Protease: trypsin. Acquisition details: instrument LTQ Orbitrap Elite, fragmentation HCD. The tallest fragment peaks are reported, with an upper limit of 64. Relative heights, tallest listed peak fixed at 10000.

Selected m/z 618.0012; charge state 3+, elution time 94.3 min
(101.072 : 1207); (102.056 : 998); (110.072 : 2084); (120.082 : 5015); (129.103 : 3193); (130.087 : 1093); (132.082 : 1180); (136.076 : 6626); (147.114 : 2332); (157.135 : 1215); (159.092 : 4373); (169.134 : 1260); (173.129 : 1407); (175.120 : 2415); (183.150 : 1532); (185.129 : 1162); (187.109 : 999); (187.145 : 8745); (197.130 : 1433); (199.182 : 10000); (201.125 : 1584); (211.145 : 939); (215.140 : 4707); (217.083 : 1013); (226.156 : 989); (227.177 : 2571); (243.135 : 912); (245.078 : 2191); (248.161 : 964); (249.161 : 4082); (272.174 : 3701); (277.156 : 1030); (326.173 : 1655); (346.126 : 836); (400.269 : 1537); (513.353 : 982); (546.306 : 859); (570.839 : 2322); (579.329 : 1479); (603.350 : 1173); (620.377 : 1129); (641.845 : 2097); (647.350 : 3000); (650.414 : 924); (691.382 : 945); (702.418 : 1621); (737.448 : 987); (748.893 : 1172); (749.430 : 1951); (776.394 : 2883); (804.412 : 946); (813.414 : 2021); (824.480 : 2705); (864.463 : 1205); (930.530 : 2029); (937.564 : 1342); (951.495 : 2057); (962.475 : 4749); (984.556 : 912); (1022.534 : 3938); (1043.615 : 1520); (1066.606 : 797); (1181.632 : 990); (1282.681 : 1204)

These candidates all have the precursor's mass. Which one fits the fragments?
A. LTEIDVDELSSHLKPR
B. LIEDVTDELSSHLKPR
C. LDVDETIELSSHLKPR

Option B.

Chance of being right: 99%
Peak identities: 102.056 (immonium E) | 110.072 (immonium H) | 175.120 (y1) | 199.182 (a2) | 227.177 (b2) | 272.174 (y2) | 346.126 (int(TDE)) | 400.269 (y3) | 513.353 (y4) | 641.845 (y11++) | 650.414 (y5) | 691.382 (y12++) | 737.448 (y6) | 748.893 (y13++) | 804.412 (y14-H2O++) | 813.414 (y14++) | 824.480 (y7) | 937.564 (y8) | 1066.606 (y9) | 1181.632 (y10) | 1282.681 (y11)